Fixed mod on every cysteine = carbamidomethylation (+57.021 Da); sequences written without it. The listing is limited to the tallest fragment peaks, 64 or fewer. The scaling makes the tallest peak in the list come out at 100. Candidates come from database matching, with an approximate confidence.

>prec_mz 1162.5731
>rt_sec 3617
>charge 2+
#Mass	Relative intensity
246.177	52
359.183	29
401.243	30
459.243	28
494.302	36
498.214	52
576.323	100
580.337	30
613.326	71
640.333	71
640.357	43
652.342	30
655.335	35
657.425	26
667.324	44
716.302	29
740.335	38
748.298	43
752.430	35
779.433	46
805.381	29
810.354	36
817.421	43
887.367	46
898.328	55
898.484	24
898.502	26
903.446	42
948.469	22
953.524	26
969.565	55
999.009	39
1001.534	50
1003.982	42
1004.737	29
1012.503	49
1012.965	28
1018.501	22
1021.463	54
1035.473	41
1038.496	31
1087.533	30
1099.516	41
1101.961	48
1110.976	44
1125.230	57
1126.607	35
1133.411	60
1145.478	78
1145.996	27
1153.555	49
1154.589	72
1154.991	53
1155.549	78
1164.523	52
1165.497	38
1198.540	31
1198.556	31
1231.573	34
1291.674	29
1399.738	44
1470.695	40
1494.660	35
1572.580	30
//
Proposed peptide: GIINLSTAQVEYSEDQQAMVK
Confidence: 0.90
Lower-ranked matches: none
Mods: none
Elemental formula: C99H162N26O36S
Calculated mass: 2323.1366 Da
Intensity explained: 16%
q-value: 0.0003
Protein: Kinesin-like protein KIF1B (KIF1B, O60333)
Organism: Homo sapiens
Order not shown by the fragments: G1-Q9, V10-E11, S13-Q16, Q17-M19, V20-K21
Fragment annotation: y2 246.177, b5-NH3 494.302, y5 576.323, b6-H2O 580.337, b8-H2O 752.430, b9 898.502, y9 1035.473, b11 1126.607, parent-H2O++ 1153.555, y10 1198.540

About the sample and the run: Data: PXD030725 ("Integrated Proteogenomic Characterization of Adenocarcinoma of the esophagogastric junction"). Sample source (organism): Homo sapiens. Sample details: material: esophagogastric junction tissue. For digestion, trypsin was used. Data acquired on autoflex.